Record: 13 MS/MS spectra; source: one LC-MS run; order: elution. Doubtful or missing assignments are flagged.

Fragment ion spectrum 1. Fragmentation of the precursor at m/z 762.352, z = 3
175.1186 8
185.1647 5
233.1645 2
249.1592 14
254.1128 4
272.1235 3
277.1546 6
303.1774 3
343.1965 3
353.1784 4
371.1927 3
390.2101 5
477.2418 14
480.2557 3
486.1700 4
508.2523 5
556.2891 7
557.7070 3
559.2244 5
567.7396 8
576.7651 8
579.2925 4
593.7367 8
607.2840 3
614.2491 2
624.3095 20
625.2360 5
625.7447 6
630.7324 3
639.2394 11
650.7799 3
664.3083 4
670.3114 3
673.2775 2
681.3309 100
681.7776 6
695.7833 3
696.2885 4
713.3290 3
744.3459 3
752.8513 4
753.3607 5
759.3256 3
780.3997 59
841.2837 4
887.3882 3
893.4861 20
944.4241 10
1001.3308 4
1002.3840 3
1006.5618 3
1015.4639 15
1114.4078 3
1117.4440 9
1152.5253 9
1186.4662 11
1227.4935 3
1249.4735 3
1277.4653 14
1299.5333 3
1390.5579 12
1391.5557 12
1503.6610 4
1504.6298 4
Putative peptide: YISEHEQDDC[Carbamidomethyl]LLVGFSSQR via the M+2 peak, probability 0.99
Mods: carbamidomethylation on C10
Monoisotopic mass: 2282.0274 Da
Share of listed intensity explained: 65%
Species: Psylliodes chrysocephalus
Order not fixed by the main ion series: Y1-I2, S3-E6
Fragment ions: y1 = 175.1186, y2 = 303.1774, y3 = 390.2101, y4 = 477.2418, y5 = 624.3095, y6 = 681.3309, y7 = 780.3997, y8 = 893.4861, y9 = 1006.5618, b2 = 277.1546, b6 = 759.3256, b7 = 887.3882, b9 = 1117.4440, b9++ = 559.2244, b10 = 1277.4653, b10++ = 639.2394, b11 = 1390.5579, b11++ = 695.7833, y5-NH3 = 607.2840, y6-NH3 = 664.3083, b10-NH3++ = 630.7324, a2 = 249.1592, a10 = 1249.4735, b11++ isotope = 696.2885, b11 isotope = 1391.5557

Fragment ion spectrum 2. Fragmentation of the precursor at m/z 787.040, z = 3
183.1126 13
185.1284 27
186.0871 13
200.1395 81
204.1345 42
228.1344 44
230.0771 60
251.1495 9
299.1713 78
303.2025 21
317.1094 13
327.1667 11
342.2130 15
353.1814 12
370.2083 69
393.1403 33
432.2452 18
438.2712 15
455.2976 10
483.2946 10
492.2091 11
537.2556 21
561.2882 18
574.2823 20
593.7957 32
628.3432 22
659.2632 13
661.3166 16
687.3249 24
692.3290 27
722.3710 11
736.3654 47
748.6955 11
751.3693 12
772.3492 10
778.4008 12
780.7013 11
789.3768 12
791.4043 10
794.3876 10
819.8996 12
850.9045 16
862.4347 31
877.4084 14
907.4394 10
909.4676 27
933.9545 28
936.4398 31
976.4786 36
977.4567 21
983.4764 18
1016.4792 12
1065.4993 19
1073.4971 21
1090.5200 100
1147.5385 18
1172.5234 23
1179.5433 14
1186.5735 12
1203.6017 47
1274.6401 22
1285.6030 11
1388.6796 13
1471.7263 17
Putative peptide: NN[Deamidated]YVLDHTVDIHFQSPENSK via the M+1 peak, probability 0.50; N[Deamidated]NYVLDHTVDIHFQSPENSK via the M+1 peak, probability 0.35
Species: Psylliodes chrysocephalus
Fragment ions (first sequence): y5 = 574.2823, y6 = 661.3166, y7 = 789.3768, y8 = 936.4398, y9 = 1073.4971, y9++ = 537.2556, y10 = 1186.5735, y10++ = 593.7957, y13++ = 751.3693, y14++ = 819.8996, y15++ = 877.4084, y16++ = 933.9545, y17++ = 983.4764, y19+++ = 748.6955, b2 = 230.0771, b3 = 393.1403, b4 = 492.2091, b10 = 1172.5234, b11 = 1285.6030, y7-NH3 = 772.3492, y12-NH3++ = 692.3290, parent-H2O+++ = 780.7013

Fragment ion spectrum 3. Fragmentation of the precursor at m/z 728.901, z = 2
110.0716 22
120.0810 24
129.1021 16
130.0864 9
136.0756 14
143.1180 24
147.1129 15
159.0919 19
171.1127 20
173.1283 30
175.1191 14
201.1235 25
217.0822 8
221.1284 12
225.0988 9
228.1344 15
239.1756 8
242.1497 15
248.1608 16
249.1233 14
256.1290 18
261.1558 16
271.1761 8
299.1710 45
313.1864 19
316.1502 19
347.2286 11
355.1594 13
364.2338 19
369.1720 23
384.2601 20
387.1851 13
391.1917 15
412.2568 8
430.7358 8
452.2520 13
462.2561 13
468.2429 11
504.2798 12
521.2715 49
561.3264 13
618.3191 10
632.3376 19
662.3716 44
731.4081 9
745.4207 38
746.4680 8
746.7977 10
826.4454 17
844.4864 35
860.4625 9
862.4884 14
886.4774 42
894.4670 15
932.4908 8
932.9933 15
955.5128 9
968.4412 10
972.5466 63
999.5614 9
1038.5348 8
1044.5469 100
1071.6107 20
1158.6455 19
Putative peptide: AVAGIPSPTITWSR via the M+1 peak, probability 0.99
Mods: none
Monoisotopic mass: 1454.7882 Da
Share of listed intensity explained: 25%
Species: Psylliodes chrysocephalus
Order not fixed by the main ion series: A1-V2, P6-S7, P8-S13
Fragment ions: y1 = 175.1191, y7 = 860.4625, y7++ = 430.7358, y9 = 1044.5469, b2 = 171.1127, b3 = 242.1497, b4 = 299.1710, b5 = 412.2568, a2 = 143.1180, a4 = 271.1761, a5 = 384.2601, int(VAG) = 228.1344, imm W = 159.0919

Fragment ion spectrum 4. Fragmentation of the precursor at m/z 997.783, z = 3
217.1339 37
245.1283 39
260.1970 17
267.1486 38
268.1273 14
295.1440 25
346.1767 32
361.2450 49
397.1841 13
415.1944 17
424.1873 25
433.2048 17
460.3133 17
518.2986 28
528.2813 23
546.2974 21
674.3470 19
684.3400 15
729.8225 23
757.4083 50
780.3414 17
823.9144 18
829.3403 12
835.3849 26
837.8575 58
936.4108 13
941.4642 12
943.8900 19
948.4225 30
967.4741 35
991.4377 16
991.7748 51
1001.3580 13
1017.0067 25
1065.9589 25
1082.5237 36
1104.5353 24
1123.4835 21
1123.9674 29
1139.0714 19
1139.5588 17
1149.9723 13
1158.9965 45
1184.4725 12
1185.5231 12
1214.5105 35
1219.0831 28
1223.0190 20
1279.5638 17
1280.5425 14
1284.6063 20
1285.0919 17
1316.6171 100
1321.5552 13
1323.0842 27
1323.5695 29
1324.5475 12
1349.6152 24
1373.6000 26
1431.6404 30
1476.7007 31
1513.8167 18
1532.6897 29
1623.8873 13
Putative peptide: FPTSLQADGSDAMHTDPDYSC[Carbamidomethyl]AYVTIK via the M+1 peak, probability 0.98
Mods: carbamidomethylation on C21
Monoisotopic mass: 2989.3110 Da
Share of listed intensity explained: 64%
Species: Psylliodes chrysocephalus
Order not fixed by the main ion series: G9-D11, A12-M13, P17-D18, S20-A22, I26-K27
Fragment ions: y2 = 260.1970, y3 = 361.2450, y4 = 460.3133, y8 = 941.4642, y9 = 1104.5353, y11 = 1316.6171, y12 = 1431.6404, y13 = 1532.6897, y14++ = 835.3849, y16++ = 936.4108, y19++ = 1065.9589, y20++ = 1123.4835, y21++ = 1158.9965, y22++ = 1223.0190, y23++ = 1279.5638, y24++ = 1323.0842, y25++ = 1373.6000, y26+++ = 948.4225, b2 = 245.1283, b3 = 346.1767, b4 = 433.2048, b5 = 546.2974, b6 = 674.3470, b13 = 1321.5552, b14++ = 729.8225, b15++ = 780.3414, b16++ = 837.8575, b18++ = 943.8900, b22++ = 1184.4725, y21-H2O++ = 1149.9723, y22-NH3++ = 1214.5105, b4-H2O = 415.1944, b5-H2O = 528.2813, b16-NH3++ = 829.3403, a2 = 217.1339, a5 = 518.2986, parent-H2O+++ = 991.4377, parent-NH3+++ = 991.7748

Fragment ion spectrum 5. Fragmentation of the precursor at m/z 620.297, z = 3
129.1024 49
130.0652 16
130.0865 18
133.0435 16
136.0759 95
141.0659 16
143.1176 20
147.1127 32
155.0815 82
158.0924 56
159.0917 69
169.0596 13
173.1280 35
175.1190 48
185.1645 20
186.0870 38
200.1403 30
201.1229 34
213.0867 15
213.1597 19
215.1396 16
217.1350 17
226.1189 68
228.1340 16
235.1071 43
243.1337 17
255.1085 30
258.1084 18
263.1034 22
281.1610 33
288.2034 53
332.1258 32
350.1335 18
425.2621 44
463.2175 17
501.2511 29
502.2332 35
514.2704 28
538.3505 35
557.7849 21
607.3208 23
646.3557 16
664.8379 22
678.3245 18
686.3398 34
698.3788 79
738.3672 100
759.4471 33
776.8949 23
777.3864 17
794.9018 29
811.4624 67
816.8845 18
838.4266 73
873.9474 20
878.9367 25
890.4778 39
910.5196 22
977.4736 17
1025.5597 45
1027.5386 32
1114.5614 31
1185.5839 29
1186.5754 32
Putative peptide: GPAMEWC[Carbamidomethyl]DVLC[Carbamidomethyl]LHLR via the M+2 peak, probability 0.99
Mods: carbamidomethylation on C7 and carbamidomethylation on C11
Monoisotopic mass: 1855.8532 Da
Share of listed intensity explained: 35%
Species: Psylliodes chrysocephalus
Order not fixed by the main ion series: G1-P2, M4-E5, D8-V9
Fragment ions: y1 = 175.1190, y2 = 288.2034, y3 = 425.2621, y4 = 538.3505, y5 = 698.3788, y6 = 811.4624, y8 = 1025.5597, y9 = 1185.5839, y10++ = 686.3398, b2 = 155.0815, b3 = 226.1189, y1-NH3 = 158.0924, int(AME) = 332.1258, imm C(cam) = 133.0435, imm W = 159.0917

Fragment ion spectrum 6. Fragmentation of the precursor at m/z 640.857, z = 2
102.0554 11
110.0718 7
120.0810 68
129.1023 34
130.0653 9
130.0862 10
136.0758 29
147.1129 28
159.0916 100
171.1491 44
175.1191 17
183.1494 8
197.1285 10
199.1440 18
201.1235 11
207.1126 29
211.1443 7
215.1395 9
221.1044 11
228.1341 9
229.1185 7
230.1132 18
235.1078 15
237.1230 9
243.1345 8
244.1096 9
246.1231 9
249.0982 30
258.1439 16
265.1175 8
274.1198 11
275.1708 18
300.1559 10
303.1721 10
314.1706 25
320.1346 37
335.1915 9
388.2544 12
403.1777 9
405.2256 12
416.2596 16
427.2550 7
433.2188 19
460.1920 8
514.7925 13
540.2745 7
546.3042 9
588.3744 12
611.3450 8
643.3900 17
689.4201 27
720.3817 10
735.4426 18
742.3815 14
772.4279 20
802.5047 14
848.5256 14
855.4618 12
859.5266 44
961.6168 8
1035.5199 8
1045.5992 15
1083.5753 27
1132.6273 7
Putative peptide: FSWGLTSLIQK via the M+1 peak, probability 0.99
Mods: none
Monoisotopic mass: 1278.6972 Da
Share of listed intensity explained: 49%
Species: Psylliodes chrysocephalus
Order not fixed by the main ion series: S7-L8
Fragment ions: y1 = 147.1129, y2 = 275.1708, y3 = 388.2544, y5 = 588.3744, y6 = 689.4201, y7 = 802.5047, y8 = 859.5266, y9 = 1045.5992, y10 = 1132.6273, b2 = 235.1078, y1-H2O = 129.1023, y1-NH3 = 130.0862, y2-NH3 = 258.1439, y9-NH3++ = 514.7925, b3-H2O = 403.1777, b4-H2O = 460.1920, a2 = 207.1126, int(LT-H2O) = 197.1285, int(SL) = 201.1235, int(LT) = 215.1395, int(WG) = 244.1096, int(SW-CO) = 246.1231, int(SW) = 274.1198, imm F = 120.0810, imm W = 159.0916

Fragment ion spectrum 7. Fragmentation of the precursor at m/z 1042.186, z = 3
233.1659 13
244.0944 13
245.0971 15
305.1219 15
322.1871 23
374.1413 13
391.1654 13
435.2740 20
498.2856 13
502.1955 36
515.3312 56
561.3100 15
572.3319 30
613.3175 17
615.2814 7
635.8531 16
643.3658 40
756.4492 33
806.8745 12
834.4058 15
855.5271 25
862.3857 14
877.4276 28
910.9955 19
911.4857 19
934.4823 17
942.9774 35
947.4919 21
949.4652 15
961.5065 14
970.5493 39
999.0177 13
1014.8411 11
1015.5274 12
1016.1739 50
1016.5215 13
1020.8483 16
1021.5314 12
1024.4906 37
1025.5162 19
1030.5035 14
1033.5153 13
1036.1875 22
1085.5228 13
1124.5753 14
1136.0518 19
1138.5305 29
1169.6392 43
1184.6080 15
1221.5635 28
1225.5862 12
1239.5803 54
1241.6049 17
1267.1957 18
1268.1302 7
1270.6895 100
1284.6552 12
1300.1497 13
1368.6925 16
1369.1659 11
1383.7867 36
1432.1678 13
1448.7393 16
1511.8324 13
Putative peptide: LFQHSTYFNTPM[Oxidation]EQITQADVLAHLFR via the M+1 peak, probability 0.95
Mods: oxidation on M12
Monoisotopic mass: 3122.5284 Da
Share of listed intensity explained: 58%
Species: Psylliodes chrysocephalus
Order not fixed by the main ion series: L1-F2, Q3-S5, T6-Y7, P11-E13, Q17-A18, F25-R26
Fragment ions: y2 = 322.1871, y3 = 435.2740, y4 = 572.3319, y5 = 643.3658, y6 = 756.4492, y7 = 855.5271, y8 = 970.5493, y10 = 1169.6392, y11 = 1270.6895, y11++ = 635.8531, y12 = 1383.7867, y13 = 1511.8324, y16++ = 942.9774, y24++ = 1432.1678, b5 = 613.3175, b7 = 877.4276, b8 = 1024.4906, b9 = 1138.5305, b10 = 1239.5803, b13++ = 806.8745, y16-NH3++ = 934.4823, b10-H2O = 1221.5635, b14-NH3++ = 862.3857, a2 = 233.1659, parent-NH3+++ = 1036.1875, int(PM[Oxidation]) = 245.0971, int(PM[Oxidation]E) = 374.1413, int(PM[Oxidation]EQ) = 502.1955, int(PM[Oxidation]EQI) = 615.2814

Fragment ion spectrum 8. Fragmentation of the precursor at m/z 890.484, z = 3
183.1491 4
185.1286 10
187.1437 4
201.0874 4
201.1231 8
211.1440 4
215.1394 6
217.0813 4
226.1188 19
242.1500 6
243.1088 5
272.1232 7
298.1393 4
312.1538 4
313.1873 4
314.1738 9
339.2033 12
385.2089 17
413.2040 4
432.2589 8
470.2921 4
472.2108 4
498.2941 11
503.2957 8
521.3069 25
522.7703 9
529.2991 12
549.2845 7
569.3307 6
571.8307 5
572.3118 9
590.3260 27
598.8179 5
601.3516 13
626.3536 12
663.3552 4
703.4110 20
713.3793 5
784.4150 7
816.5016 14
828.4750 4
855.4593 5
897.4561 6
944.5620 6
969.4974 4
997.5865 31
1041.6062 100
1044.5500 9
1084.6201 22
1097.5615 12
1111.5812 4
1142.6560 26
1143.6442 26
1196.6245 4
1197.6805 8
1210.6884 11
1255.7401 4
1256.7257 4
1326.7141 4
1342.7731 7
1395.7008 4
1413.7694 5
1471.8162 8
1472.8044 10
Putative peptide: LAEALQSAANQVESLTPQLISAGSIR via the M+2 peak, probability 0.99
Mods: none
Monoisotopic mass: 2666.4239 Da
Share of listed intensity explained: 66%
Species: Psylliodes chrysocephalus
Order not fixed by the main ion series: L1-A2, G23-R26
Fragment ions: y4 = 432.2589, y5 = 503.2957, y6 = 590.3260, y7 = 703.4110, y8 = 816.5016, y9 = 944.5620, y10 = 1041.6062, y10++ = 521.3069, y11 = 1142.6560, y11++ = 571.8307, y12 = 1255.7401, y13 = 1342.7731, y14 = 1471.8162, b2 = 185.1286, b3 = 314.1738, b4 = 385.2089, b5 = 498.2941, b6 = 626.3536, b7 = 713.3793, b8 = 784.4150, b9 = 855.4593, b10 = 969.4974, b11 = 1097.5615, b12 = 1196.6245, y6-H2O = 572.3118, int(LT-CO) = 187.1437, int(AE) = 201.0874, int(SL) = 201.1231, int(LT) = 215.1394, int(ES) = 217.0813, int(PQ) = 226.1188, int(LQ) = 242.1500, int(NQ) = 243.1088, int(AEA) = 272.1232, int(ALQ) = 313.1873, int(PQL) = 339.2033

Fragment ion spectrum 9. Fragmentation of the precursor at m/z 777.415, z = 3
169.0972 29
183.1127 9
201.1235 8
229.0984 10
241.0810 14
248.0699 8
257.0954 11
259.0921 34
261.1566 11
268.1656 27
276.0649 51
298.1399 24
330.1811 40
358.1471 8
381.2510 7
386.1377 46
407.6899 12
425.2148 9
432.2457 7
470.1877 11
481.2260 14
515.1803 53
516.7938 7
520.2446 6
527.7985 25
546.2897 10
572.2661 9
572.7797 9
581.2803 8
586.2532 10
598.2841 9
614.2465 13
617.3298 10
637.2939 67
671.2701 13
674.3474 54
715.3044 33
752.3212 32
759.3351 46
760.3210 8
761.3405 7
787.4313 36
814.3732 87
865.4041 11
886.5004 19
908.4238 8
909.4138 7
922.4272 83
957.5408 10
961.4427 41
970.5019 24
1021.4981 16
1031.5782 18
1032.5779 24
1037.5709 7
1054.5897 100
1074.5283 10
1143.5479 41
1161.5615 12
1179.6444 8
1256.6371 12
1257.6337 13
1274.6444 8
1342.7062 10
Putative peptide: HGLDYEVFLSLPAVIGANGVEK via the M+2 peak, probability 0.99
Mods: none
Monoisotopic mass: 2327.2161 Da
Share of listed intensity explained: 46%
Species: Psylliodes chrysocephalus
Order not fixed by the main ion series: H1-E6, G19-K22
Fragment ions: y4 = 432.2457, y5 = 546.2897, y6 = 617.3298, y7 = 674.3474, y8 = 787.4313, y9 = 886.5004, y10 = 957.5408, y11 = 1054.5897, y11++ = 527.7985, b6 = 715.3044, b7 = 814.3732, b7++ = 407.6899, b8 = 961.4427, b8++ = 481.2260, b9 = 1074.5283, b10 = 1161.5615, b10++ = 581.2803, b11 = 1274.6444, y11-NH3 = 1037.5709, b10-H2O = 1143.5479, b11-H2O = 1256.6371, int(PA) = 169.0972, int(LS-H2O) = 183.1127, int(LS) = 201.1235, int(PAV) = 268.1656, int(LPAV) = 381.2510, b11-H2O isotope = 1257.6337

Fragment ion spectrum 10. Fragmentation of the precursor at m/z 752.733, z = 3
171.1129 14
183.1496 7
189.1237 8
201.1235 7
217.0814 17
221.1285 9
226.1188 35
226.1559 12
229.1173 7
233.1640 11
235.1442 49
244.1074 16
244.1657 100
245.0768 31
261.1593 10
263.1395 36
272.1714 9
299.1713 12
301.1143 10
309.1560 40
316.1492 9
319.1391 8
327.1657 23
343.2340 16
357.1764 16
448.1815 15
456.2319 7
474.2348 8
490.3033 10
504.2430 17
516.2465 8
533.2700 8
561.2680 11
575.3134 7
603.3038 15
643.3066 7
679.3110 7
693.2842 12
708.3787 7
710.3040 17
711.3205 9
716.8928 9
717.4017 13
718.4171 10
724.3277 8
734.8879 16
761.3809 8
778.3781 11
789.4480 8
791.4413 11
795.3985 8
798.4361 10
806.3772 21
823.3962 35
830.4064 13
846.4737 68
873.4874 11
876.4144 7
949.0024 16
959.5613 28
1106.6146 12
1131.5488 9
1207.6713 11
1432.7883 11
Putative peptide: VYFGNEIPQTFLGADLFVPK via the M+1 peak, probability 0.99
Mods: none
Monoisotopic mass: 2254.1674 Da
Share of listed intensity explained: 67%
Species: Psylliodes chrysocephalus
Order not fixed by the main ion series: V1-Y2, F3-E6, P8-Q9, D15-L16, P19-K20
Fragment ions: y2 = 244.1657, y3 = 343.2340, y4 = 490.3033, y6 = 718.4171, y7 = 789.4480, y8 = 846.4737, y9 = 959.5613, y10 = 1106.6146, y11 = 1207.6713, y13 = 1432.7883, y13++ = 716.8928, b2 = 263.1395, b6 = 710.3040, b7 = 823.3962, y2-H2O = 226.1559, y13-NH3++ = 708.3787, b6-NH3 = 693.2842, b7-NH3 = 806.3772, b10-H2O = 1131.5488, a2 = 235.1442, a7 = 795.3985, int(LG) = 171.1129, int(DL-CO) = 201.1235, int(PQ) = 226.1188, int(DL) = 229.1173, int(FL-CO) = 233.1640, int(FL) = 261.1593, int(GNE) = 301.1143, int(PQT-H2O) = 309.1560, int(FGN) = 319.1391, int(PQT) = 327.1657, int(NEI) = 357.1764, int(FGNE) = 448.1815, int(PQTF) = 474.2348

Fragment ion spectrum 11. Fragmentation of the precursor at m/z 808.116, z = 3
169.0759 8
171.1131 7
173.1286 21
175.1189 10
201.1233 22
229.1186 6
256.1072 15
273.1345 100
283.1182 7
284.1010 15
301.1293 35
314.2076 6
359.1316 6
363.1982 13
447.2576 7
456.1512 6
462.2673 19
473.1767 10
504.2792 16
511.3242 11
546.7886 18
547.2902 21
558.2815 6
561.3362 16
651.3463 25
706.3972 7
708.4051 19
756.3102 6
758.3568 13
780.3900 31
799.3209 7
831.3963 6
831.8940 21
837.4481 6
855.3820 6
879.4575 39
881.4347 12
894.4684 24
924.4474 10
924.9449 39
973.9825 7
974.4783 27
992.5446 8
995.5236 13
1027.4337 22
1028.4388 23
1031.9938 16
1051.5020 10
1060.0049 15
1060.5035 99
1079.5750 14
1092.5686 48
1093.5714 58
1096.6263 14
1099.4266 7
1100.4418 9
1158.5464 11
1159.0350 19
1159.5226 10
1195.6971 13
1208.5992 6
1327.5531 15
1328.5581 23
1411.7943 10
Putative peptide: SILSELKPIDVFSIVEFGSNVK via the M+1 peak, probability 0.99
Mods: none
Monoisotopic mass: 2420.3203 Da
Share of listed intensity explained: 20%
Species: Psylliodes chrysocephalus
Order not fixed by the main ion series: S1-I2, S4-D10, S19-K22
Fragment ions: y4 = 447.2576, y5 = 504.2792, y6 = 651.3463, y7 = 780.3900, y8 = 879.4575, y9 = 992.5446, y10 = 1079.5750, b2 = 201.1233, b3 = 314.2076, b10 = 1096.6263, b11 = 1195.6971, b13-H2O = 1411.7943, b13-H2O++ = 706.3972, a2 = 173.1286

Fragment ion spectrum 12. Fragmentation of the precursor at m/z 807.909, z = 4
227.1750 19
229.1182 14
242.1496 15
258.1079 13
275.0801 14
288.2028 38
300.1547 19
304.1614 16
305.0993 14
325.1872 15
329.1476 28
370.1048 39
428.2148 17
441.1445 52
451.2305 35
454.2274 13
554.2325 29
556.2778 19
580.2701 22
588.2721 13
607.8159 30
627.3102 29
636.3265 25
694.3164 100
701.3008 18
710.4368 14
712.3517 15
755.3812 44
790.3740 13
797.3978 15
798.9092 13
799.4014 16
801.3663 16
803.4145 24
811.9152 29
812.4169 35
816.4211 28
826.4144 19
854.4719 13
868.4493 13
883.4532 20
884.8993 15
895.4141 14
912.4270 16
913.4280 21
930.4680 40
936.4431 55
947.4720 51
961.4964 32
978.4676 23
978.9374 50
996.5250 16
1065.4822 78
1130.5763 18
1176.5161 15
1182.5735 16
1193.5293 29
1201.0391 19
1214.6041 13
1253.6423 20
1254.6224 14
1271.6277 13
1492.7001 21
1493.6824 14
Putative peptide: AKPAC[Carbamidomethyl]QGLGIDAAQQLIADLQEELNEFER via the M+1 peak, probability 0.99
Mods: carbamidomethylation on C5
Monoisotopic mass: 3226.5928 Da
Share of listed intensity explained: 51%
Species: Psylliodes chrysocephalus
Order not fixed by the main ion series: A1-L8, A18-D19, E23-L24, E28-R29
Fragment ions: y2 = 304.1614, y3 = 451.2305, y4 = 580.2701, y5 = 694.3164, y7 = 936.4431, y8 = 1065.4822, y9 = 1193.5293, y12 = 1492.7001, b8 = 826.4144, b9 = 883.4532, b10 = 996.5250, b11++ = 556.2778, b12 = 1182.5735, b13 = 1253.6423, b13++ = 627.3102, b15++ = 755.3812, b16++ = 811.9152, b17++ = 868.4493, b19++ = 961.4964, y6-NH3 = 790.3740, y9-NH3 = 1176.5161, y9-H2O++ = 588.2721, parent-NH3++++ = 803.4145, int(LI) = 227.1750, int(ID) = 229.1182, int(QL) = 242.1496, int(QE) = 258.1079, int(IDA) = 300.1547, int(ADLQ) = 428.2148, b16++ isotope = 812.4169

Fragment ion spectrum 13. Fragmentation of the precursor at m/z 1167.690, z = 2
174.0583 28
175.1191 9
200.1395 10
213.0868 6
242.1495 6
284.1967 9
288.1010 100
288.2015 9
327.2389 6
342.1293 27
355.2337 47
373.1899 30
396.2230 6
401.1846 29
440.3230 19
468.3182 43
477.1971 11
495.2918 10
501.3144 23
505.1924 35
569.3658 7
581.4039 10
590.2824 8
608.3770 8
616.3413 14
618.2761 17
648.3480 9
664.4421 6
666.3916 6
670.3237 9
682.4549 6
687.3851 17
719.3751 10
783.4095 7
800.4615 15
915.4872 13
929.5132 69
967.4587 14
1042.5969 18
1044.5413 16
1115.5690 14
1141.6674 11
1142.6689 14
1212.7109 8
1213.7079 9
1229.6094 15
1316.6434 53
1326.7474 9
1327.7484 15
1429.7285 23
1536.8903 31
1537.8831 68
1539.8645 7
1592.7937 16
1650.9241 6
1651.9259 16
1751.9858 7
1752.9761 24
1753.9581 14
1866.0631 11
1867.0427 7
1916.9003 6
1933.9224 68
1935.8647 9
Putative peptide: ALIGIITNPINAVIPIAC[Carbamidomethyl]EVLK via the M+2 peak, probability 0.90; ALIGIITNPIN[Deamidated]AVIPIAC[Carbamidomethyl]EVLK via the M+1 peak, probability 0.05
The extra dalton could be deamidation or an isotope peak.
Mods: carbamidomethylation on C18
Monoisotopic mass: 2331.3600 Da
Share of listed intensity explained: 42%
Species: Psylliodes chrysocephalus
Order not fixed by the main ion series: A1-G4, P9-I10, P15-I16, C18-K22
Fragment ions (first sequence): y5 = 648.3480, y6 = 719.3751, y8 = 929.5132, y9 = 1042.5969, y10 = 1141.6674, y11 = 1212.7109, y12 = 1326.7474, y14 = 1536.8903, y15 = 1650.9241, y16 = 1751.9858, b4 = 355.2337, b5 = 468.3182, b6 = 581.4039, b7 = 682.4549, b7-H2O = 664.4421, a4 = 327.2389, a5 = 440.3230, int(LIG) = 284.1967, int(PINA) = 396.2230, int(PINAV) = 495.2918, int(PINAVI) = 608.3770, int(PIAC[Carbamidomethyl]EV) = 670.3237, y10 isotope = 1142.6689, y11 isotope = 1213.7079, y12 isotope = 1327.7484, y14 isotope = 1537.8831, y15 isotope = 1651.9259, y16 isotope = 1752.9761

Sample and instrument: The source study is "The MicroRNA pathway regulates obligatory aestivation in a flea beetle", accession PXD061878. Sample species: Psylliodes chrysocephalus. Sample conditions: material: whole body, adult females (pool of 4). Enzymatic digestion was performed using trypsin. The instrument in this experiment was Q Exactive; ions were fragmented by HCD.